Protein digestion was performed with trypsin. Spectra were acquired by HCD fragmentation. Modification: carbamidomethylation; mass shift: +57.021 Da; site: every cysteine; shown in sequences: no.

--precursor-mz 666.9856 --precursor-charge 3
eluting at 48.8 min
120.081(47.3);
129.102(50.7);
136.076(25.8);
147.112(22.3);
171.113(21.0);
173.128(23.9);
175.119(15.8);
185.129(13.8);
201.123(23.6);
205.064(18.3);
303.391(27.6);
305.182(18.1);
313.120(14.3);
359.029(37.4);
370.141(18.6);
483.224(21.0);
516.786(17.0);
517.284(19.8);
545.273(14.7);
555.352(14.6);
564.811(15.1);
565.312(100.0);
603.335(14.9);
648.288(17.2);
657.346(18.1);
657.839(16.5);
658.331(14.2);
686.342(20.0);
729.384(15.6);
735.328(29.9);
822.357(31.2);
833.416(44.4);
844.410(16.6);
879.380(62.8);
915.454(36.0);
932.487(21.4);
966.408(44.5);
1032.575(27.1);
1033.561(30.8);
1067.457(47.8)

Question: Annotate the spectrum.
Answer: 147.112 -> y1 +K, 305.182 -> y3 +TG, 648.288 -> y6 +NND, 735.328 -> y7 +S, 822.357 -> y8 +S, 879.380 -> y9 +G, 966.408 -> y10 +S, 1067.457 -> y11 +T, 686.342 -> b6, 833.416 -> b7 +F, 932.487 -> b8 +V, 129.102 -> y1-18, 915.454 -> b8-17, 173.128 -> internal-VT-28, 201.123 -> internal-VT, 120.081 -> Imm-F

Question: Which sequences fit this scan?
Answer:
1. TKNNVEFVTSGSSNNDTGK (very strong, 99%)

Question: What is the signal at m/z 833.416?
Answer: Ion: b7. m/z: 833.416. Corresponds to the first 7 residues (TKNNVEF), charge 1+.

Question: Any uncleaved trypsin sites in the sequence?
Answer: Total missed: 1 (after K2).